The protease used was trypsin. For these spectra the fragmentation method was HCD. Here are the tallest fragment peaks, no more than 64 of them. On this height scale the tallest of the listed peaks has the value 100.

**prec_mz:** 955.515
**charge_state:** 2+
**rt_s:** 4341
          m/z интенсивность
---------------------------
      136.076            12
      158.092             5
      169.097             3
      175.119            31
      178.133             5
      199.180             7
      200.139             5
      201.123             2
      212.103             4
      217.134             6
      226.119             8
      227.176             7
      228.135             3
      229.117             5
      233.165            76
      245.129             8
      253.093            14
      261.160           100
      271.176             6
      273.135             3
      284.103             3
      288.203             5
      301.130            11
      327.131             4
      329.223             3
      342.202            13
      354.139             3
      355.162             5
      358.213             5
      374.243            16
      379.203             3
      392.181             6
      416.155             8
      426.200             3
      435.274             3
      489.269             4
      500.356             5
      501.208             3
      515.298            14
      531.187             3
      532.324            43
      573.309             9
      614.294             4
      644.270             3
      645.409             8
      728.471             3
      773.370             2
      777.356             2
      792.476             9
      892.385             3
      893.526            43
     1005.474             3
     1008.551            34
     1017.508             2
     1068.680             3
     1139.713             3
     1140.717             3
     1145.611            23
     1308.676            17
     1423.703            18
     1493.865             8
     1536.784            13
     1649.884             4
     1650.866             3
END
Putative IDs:
- LFILDYHDTFIPFLR [confident]
Mods: none
Theoretical neutral mass: 1909.0138 Da
Matched intensity: 86%
Backbone bonds with an ion: 13 of 14
Order not fixed by the main ion series: L1-F2
Explained peaks:
175.119 y1
288.203 y2
435.274 y3
532.324 y4
645.409 y5
792.476 y6
893.526 y7
1008.551 y8
1145.611 y9
573.309 y9(2+)
1308.676 y10
1423.703 y11
1536.784 y12
1649.884 y13
261.160 b2
374.243 b3
1017.508 b8
158.092 y1-NH3
271.176 y2-NH3
515.298 y4-NH3
233.165 a2
199.180 internal-IL-CO
201.123 internal-LD-CO
217.134 internal-PF-CO
227.176 internal-IL
229.117 internal-LD
245.129 internal-PF
253.093 internal-HD
273.135 internal-YH-CO
301.130 internal-YH
342.202 internal-ILD
354.139 internal-HDT
358.213 internal-FIP
392.181 internal-LDY
416.155 internal-DYH
489.269 internal-FILD
501.208 internal-HDTF
531.187 internal-DYHD
136.076 immonium Y